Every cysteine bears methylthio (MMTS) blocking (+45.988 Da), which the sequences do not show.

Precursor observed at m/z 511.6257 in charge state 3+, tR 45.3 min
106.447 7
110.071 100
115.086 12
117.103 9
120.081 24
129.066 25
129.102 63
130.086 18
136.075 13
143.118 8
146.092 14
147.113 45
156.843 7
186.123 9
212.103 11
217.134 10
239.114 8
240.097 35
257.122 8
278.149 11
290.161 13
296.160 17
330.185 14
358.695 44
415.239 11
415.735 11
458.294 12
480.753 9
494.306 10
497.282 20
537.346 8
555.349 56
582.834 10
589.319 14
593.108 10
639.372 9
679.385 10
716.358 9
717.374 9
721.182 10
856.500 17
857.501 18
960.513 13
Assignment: QQLGIHGLMPPTIK (90%)
Modifications: none; Elemental formula: C69H117N19O18S; Precursor mass error: +0.5 ppm; Share of listed intensity explained: 69%; Backbone bonds with an ion: 6 of 13; Source protein: NADP-dependent malic enzyme-like (LOC103513943, A0A1S3D965); Residues: 74-87; Measured neutral mass: 1531.855 Da
Fragment ions: imm. H = 110.071, y1-18 = 129.102, y5 = 555.349, y1 = 147.113, b7-18^2+ = 358.695, b2-17 = 240.097, y9^2+ = 497.282, y1-17 = 130.086, y8 iso1 = 857.501, int PPT = 296.160, y8 = 856.500, b6-18^2+ = 330.185, b9-18 = 960.513, y4 = 458.294, int PPT-18 = 278.149, b8-17^2+ = 415.735, b8-18^2+ = 415.239, b7-17 = 717.374, b9-18^2+ = 480.753, b2-18 = 239.114, b2 = 257.122, y5-18 = 537.346

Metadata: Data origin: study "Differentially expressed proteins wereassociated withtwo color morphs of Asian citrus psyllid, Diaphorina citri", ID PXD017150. The sample was obtained from Diaphorina citri. Digestion protease: trypsin. The instrument in this experiment was Q Exactive.